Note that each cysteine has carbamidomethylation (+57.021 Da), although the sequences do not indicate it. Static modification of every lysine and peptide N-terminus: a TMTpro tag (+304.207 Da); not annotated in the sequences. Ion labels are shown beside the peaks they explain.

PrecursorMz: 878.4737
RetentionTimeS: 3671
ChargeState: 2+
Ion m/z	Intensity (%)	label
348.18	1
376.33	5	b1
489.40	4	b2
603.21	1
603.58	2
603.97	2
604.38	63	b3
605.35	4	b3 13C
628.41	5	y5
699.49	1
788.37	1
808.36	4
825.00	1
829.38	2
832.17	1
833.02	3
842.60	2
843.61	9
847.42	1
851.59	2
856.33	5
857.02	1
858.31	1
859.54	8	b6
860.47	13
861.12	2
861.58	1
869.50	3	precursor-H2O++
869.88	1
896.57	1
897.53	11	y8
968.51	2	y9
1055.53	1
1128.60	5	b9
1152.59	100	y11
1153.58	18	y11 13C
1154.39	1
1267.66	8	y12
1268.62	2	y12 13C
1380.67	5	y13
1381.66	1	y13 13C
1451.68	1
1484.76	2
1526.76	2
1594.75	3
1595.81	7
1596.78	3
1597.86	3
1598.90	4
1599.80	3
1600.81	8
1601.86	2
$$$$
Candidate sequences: {"ALDPSAPTAPCVPR": "99%"}
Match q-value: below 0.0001
Protein's organism: Streptomyces formicae
Precursor neutral mass: 1754.933 Da
Stretches of unproven order: P4-S5, P7-A9, P10-R14

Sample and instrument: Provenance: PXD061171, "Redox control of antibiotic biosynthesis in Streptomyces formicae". Source organism: Streptomyces formicae. Recorded for this sample: material: whole-cell biomass; medium: SFM agar; time: 5 days growth. The proteins were cleaved with trypsin. Acquired on Orbitrap Eclipse with CID. Expect fragment mass errors of up to 0.5 m/z.